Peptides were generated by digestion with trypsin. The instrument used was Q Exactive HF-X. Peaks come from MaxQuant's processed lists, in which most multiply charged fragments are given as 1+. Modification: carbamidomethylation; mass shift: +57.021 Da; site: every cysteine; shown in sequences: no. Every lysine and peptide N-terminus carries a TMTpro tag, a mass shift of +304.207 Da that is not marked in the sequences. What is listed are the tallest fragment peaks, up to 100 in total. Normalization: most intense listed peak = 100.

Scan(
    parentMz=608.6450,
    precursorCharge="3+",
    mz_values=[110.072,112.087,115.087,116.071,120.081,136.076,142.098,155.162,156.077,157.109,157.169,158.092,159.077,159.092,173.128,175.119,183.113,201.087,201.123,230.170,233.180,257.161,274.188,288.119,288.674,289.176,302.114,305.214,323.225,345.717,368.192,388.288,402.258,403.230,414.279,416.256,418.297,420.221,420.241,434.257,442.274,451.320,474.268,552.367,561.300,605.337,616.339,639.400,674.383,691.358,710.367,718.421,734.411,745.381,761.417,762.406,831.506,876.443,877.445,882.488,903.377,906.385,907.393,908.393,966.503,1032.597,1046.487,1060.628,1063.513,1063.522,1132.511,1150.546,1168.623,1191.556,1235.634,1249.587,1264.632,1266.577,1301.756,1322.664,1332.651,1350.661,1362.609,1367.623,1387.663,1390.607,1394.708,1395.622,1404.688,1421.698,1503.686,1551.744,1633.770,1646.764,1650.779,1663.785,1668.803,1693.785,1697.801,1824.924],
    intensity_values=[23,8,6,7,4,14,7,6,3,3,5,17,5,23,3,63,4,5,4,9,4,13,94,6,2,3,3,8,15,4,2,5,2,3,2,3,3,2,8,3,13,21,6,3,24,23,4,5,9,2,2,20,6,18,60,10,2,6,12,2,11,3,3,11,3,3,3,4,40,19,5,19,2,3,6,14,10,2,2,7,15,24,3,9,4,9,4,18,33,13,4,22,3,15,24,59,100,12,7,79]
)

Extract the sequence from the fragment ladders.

For precursor m/z 608.6450 and charge 3+: neutral mass 1822.913 Da.

y ladder from the C-terminus, baseline water + proton = 19.018:
y1 175.119: +156.101 = R
y2 274.188: +99.069 = V
y3 403.230: +129.042 = E
y4 474.268: +71.038 = A
y5 561.300: +87.032 = S
y6 674.383: +113.083 = L/I
y7 761.417: +87.034 = S
y8 876.443: +115.026 = D
y10 1191.556: +315.113 = a gap (could be E + W, in either order)
y12 1404.688: +213.132 = a gap (could be G + R, in either order)
Step from the last y ion to MH+: 419.23 = D with the terminal +304.21

b series (read from the N-terminus; start 1.007, a proton):
b1 420.241: +419.234 = D with the terminal +304.21
b ion 762.406: +342.165 = a gap (could be R + W, in either order)
b ion 1063.513: +301.107 = a gap (could be D + W, in either order)
b ion 1150.546: +87.033 = S
b ion 1350.661: +200.115 = a gap (could be L/I + S, or T + V, in either order)
b ion 1421.698: +71.037 = A
Remaining mass between the last b ion and MH+ - H2O: 384.21 = a stretch of undetermined residues

Joining the ladders at b 762.406 and y 1191.556: 129.03 = E
Joining the ladders at b 762.406 and y 876.443: 186.08 = W

Partial sequence: D[213.132 Da]EWDSLSAEVR. Mass does not tell L from I, so L stands for either.

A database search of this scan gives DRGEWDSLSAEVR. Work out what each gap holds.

- RG: calculated 213.123, observed 213.132
The peptide's calculated mass is 1822.913 Da.

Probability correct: 0.99
Peaks accounted for: 112.087 is imm R-NH3, 157.109 is y1-H2O, 158.092 is y1-NH3, 159.077 is int(SA), 159.092 is imm W, 173.128 is int(SL-CO), 175.119 is y1, 183.113 is int(SL-H2O), 201.087 is int(AE), 201.123 is int(SL), 257.161 is y2-NH3, 274.188 is y2, 288.119 is int(SAE), 288.674 is b2²⁺, 302.114 is int(WD), 305.214 is tag ion, 403.230 is y3, 420.241 is b1, 474.268 is y4, 561.300 is y5, 616.339 is b3-NH3, 674.383 is y6, 734.411 is a4, 745.381 is b4-NH3, 761.417 is y7, 762.406 is b4, 876.443 is y8, 1046.487 is b6-NH3, 1063.513 is b6, 1150.546 is b7, 1191.556 is y10, 1322.664 is a9, 1332.651 is b9-H2O, 1350.661 is b9, 1387.663 is y12-NH3, 1404.688 is y12, 1421.698 is b10